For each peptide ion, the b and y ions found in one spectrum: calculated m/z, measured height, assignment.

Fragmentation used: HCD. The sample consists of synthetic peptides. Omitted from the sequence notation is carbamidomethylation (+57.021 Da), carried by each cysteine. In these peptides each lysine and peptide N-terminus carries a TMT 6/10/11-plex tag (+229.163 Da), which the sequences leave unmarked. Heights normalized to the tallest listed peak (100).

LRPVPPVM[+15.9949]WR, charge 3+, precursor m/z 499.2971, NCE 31
175.119	58	y1
250.181	97	b2²⁺
298.708	7	b3²⁺
343.254	11	b1
348.242	79	b4²⁺
352.681	8	y5²⁺
361.198	11	y2
396.768	59	b5²⁺
401.207	100	y6²⁺
445.295	27	b6²⁺
494.829	97	b7²⁺
508.234	5	y3
568.347	93	b8²⁺
607.302	4	y4
661.386	18	b9²⁺
695.477	23	b4
704.355	54	y5
801.408	86	y6
988.651	4	b7
997.529	22	y8
1135.686	4	b8

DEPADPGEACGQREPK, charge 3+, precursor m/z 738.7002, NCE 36
345.197	16	b1
376.276	3	y1
472.280	1	y6²⁺
473.328	18	y2
474.240	27	b2
552.295	1	y7²⁺
571.292	2	b3
587.814	14	y8²⁺
602.371	4	y3
642.330	5	b4
652.335	1	y9²⁺
680.846	1	y10²⁺
757.357	100	b5
806.865	1	b13²⁺
870.930	13	y14²⁺
911.431	2	b7
935.452	4	y15²⁺
943.552	1	y6
1040.473	4	b8
1103.583	1	y7
1111.510	2	b9
1174.620	1	y8
1457.737	4	y11

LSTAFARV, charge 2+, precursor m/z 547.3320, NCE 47
118.086	3	y1
274.187	6	y2
343.254	27	b1
345.224	5	y3
430.286	23	b2
488.793	4	b7²⁺
492.293	6	y4
531.334	52	b3
563.330	7	y5
602.371	100	b4
664.378	5	y6
749.440	37	b5
751.410	15	y7

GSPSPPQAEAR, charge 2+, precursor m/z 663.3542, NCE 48
175.119	58	y1
246.156	73	y2
287.192	39	b1
336.177	3	y6²⁺
374.224	53	b2
375.199	4	y3
384.704	5	y7²⁺
446.236	8	y4
471.276	3	b3
558.308	100	b4
574.294	3	y5
671.347	12	y6
768.400	27	y7
855.432	7	y8
880.473	6	b7
951.510	2	b8
952.485	19	y9
1039.517	3	y10
1080.552	2	b9

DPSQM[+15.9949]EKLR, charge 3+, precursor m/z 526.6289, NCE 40
175.119	32	y1
288.203	3	y2
323.234	15	y3²⁺
345.197	100	b1
387.755	8	y4²⁺
442.250	5	b2
529.282	15	b3
617.345	25	y8²⁺
645.842	5	b7²⁺
657.341	10	b4
702.384	3	b8²⁺